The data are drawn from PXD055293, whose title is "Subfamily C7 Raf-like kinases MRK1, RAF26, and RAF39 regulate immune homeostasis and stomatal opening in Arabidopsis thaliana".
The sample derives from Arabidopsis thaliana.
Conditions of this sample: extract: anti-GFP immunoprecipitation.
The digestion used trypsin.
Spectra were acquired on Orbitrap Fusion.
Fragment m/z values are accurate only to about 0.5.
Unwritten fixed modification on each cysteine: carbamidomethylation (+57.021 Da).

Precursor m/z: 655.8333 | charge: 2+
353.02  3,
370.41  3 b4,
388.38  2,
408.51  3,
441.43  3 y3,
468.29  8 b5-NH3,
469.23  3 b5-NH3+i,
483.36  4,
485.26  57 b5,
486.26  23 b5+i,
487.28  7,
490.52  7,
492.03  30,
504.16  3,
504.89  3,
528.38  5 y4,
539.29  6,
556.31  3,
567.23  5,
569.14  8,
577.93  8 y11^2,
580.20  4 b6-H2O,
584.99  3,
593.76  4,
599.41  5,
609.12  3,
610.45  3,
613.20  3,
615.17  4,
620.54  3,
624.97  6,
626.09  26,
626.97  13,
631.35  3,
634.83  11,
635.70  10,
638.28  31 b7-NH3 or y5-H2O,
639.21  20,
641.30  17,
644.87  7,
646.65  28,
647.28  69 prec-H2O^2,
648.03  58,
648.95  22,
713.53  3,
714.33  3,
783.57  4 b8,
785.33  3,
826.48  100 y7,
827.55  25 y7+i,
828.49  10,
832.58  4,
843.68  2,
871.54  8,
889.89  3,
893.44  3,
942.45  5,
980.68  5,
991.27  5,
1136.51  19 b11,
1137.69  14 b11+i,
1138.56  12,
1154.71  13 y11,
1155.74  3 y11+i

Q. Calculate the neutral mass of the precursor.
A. 1309.652 Da, obtained as 2 × (m/z − 1.00728).

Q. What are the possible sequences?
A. {"RGGVDLGQSHER": "near certain"}

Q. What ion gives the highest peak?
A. m/z 826.48 is due to y7, that is, the last 7 residues (LGQSHER), charge 1+.

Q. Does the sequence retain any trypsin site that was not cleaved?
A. Missed cleavages: 1; C-terminal to R1.

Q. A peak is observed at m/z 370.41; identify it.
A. m/z 370.41: b4, the first 4 residues (RGGV), charge 1+.